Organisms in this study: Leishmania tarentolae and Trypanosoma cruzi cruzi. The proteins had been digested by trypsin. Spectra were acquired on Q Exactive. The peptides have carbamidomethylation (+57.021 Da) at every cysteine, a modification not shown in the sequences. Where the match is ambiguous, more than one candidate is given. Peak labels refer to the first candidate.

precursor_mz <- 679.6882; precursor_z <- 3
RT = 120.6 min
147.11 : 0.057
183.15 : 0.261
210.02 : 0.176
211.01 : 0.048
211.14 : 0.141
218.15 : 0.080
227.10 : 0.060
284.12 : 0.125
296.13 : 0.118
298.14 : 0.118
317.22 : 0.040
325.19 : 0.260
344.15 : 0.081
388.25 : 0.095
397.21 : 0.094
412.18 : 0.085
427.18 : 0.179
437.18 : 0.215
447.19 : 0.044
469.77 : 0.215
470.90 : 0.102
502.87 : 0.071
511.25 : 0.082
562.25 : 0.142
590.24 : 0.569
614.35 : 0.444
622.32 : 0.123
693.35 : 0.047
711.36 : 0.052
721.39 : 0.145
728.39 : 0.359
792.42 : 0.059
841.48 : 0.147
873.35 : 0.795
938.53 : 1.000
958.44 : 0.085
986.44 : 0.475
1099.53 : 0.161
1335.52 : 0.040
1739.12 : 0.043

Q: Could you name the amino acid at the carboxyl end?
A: Lysine, symbol K.

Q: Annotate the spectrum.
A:
y1 +K 147.11
y2 +A 218.15
y3 +V 317.22
y4 +A 388.25
y6 +PE 614.35
y7 +N 728.39
y8 +L 841.48
y9 +P 938.53
y9++ 469.77
b3 +TGH 296.13
b4 +M 427.18
b5 +Y 590.24
b6++ +P 344.15
b8 +AD 873.35
b8++ 437.18
b9 +I 986.44
b10 +L 1099.53
y7-NH3 711.36
a5 562.25
a9 958.44
internal LP-CO 183.15
internal LP 211.14
internal PE 227.10
internal PAD 284.12
internal PEA 298.14
internal PLN 325.19
internal PADI 397.21
internal NPEA 412.18
internal YPAD 447.19
internal PLNPEA 622.32

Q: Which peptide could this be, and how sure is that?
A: TGHMYPADILPLNPEAVAK
Estimated probability: 99%

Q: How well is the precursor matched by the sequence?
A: Theoretical m/z 679.6873; mass error +1.3 ppm.